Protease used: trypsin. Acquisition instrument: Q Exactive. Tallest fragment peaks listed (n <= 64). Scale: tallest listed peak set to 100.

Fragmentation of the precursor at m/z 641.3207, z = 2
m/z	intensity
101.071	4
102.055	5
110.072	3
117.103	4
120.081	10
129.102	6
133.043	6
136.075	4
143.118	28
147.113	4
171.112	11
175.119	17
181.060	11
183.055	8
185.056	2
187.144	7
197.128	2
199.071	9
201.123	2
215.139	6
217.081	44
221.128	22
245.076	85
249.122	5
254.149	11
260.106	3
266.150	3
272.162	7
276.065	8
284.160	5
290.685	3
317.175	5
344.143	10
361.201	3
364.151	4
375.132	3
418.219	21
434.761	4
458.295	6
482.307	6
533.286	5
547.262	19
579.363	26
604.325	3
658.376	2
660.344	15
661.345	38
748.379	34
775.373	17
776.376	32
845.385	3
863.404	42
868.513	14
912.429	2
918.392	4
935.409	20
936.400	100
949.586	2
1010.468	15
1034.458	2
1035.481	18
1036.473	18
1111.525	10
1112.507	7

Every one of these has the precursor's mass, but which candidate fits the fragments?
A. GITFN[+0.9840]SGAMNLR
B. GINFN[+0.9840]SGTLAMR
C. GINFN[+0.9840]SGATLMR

Answer: A (GITFN[+0.9840]SGAMNLR).

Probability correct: 0.99
Peak labels: y1+ = 175.119; y4+ = 533.286; y5+ = 604.325; y6+ = 661.345; y7+ = 748.379; y8+ = 863.404; y9+ = 1010.468; y10+ = 1111.525; b2+ = 171.112; b3+ = 272.162; y8-H2O+ = 845.385; y10-H2O++ = 547.262; b3-H2O+ = 254.149; a2+ = 143.118; internal GAM = 260.106; internal TFN[+0.9840] = 364.151; imm. F = 120.081